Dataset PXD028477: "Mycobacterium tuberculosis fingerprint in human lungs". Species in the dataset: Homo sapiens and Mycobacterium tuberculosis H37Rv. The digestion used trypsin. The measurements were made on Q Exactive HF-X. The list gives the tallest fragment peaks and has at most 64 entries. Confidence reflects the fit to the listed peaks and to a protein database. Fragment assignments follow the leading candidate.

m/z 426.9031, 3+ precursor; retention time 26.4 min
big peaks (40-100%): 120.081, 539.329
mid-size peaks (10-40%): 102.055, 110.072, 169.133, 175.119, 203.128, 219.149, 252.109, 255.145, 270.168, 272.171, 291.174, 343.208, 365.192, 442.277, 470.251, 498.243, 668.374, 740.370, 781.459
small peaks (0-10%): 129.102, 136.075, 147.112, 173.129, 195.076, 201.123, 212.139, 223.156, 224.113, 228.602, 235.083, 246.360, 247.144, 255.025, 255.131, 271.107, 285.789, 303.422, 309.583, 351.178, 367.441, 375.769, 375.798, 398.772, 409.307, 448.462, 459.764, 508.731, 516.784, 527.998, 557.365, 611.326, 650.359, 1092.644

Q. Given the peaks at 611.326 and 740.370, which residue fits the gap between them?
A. Spacing 129.044 -> glutamate (E), residue mass 129.043.

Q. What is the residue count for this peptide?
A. 11 residues long.

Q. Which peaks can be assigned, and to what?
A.
175.119  y1
272.171  y2
343.208  y3
442.277  y4
539.329  y5
270.168  y5++
668.374  y6
781.459  y7
459.764  y8++
516.784  y9++
247.144  b2
498.243  b4
611.326  b5
740.370  b6
255.145  y2-NH3
650.359  y6-H2O
219.149  a2
470.251  a4
224.113  NH-CO internal
252.109  NH internal
351.178  VNH internal
365.192  NHI internal
102.055  immonium E
110.072  immonium H
120.081  immonium F

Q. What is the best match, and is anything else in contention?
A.
1. FVNHIEPVAPR (confident, 99%)

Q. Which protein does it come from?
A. Alkyl hydroperoxide reductase Rv2159c (Rv2159c, O06218, Mycobacterium tuberculosis), residues 3 to 13.

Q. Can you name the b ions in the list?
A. b2, b4, b5 and b6.

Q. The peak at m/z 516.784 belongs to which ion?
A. m/z 516.784 corresponds to y9++, i.e. the last 9 residues (NHIEPVAPR), charge 2+.